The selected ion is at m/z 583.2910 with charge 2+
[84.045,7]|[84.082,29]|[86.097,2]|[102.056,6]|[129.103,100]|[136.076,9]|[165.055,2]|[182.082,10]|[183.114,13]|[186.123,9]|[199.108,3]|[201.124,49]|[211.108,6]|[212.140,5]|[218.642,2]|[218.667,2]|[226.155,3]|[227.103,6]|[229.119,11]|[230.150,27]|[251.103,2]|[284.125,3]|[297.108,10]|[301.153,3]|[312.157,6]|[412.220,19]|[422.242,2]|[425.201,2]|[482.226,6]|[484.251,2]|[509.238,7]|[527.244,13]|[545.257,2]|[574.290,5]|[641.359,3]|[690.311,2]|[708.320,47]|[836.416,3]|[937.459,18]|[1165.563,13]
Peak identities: 84.045 immonium E-H2O; 84.082 immonium K-NH3; 102.056 a1; 136.076 immonium Y; 182.082 y1; 186.123 int GK; 199.108 int PE-CO; 201.124 a2; 211.108 b2-H2O; 212.140 int TK-H2O; 226.155 int KP; 227.103 int PE; 229.119 b2; 230.150 int TK; 284.125 int PEG; 297.108 y2; 301.153 int GKD; 312.157 b3-H2O; 412.220 int KPEG; 425.201 y3; 482.226 y4; 527.244 int PEGKD; 574.290 parent-H2O 2+; 690.311 y6-H2O; 708.320 y6; 836.416 y7; 937.459 y8
Leading candidate: EVTKPEGKDY, 99%
Elemental formula: C51H80N12O19; Calculated mass: 1164.5663 Da; Precursor error: +1.0 ppm; Explained intensity: 68%; Backbone bonds with an ion: 7 of 9; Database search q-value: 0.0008; Protein: Histone-binding protein RBBP7 (RBBP7, Q16576); Residues: 51-60; Residues whose order the peaks leave open: E1-V2, P5-E6

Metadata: The specimen is from Homo sapiens. Recorded for this sample: extract: MHC class I immunoprecipitated peptides. Note that the peptides were measured with no protease digestion. These spectra were measured on orbitrap.